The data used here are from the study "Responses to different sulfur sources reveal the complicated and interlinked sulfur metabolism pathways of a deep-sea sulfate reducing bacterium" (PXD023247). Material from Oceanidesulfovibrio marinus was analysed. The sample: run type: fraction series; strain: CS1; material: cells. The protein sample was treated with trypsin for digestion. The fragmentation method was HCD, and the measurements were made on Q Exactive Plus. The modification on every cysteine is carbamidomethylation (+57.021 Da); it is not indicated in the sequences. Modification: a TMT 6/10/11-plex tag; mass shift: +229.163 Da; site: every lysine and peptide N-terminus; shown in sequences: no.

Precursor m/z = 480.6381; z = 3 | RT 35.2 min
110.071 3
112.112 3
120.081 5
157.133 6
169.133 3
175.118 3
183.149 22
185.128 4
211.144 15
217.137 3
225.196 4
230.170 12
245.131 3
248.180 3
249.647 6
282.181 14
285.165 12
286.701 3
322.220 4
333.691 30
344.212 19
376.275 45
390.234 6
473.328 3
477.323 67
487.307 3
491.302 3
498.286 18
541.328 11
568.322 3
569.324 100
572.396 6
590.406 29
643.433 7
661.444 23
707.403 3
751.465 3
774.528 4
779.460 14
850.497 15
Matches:
#1 NPGAPLALTK 99%
Calculated monoisotopic mass: 1438.8913 Da
Intensity explained: 82%
Backbone bonds with an ion: 8 of 9
Source protein: Aliphatic sulfonate ABC transporter substrate-binding protein (E8L03_00975, A0ABX6NAG7)
Protein's organism: Oceanidesulfovibrio marinus
Measured neutral mass: 1438.892 Da
Order not shown by the fragments: P2-G3
Ions assigned: 376.275 y1 | 477.323 y2 | 590.406 y3 | 661.444 y4 | 774.528 y5 | 344.212 b1 | 498.286 b3 | 569.324 b4 | 779.460 b6 | 850.497 b7 | 572.396 y3-H2O | 286.701 y3-H2O(2+) | 643.433 y4-H2O | 322.220 y4-H2O(2+) | 541.328 a4 | 751.465 a6 | 157.133 internal LA-CO | 183.149 internal PL-CO | 185.128 internal LA | 211.144 internal PL | 282.181 internal APL | 230.170 intact tag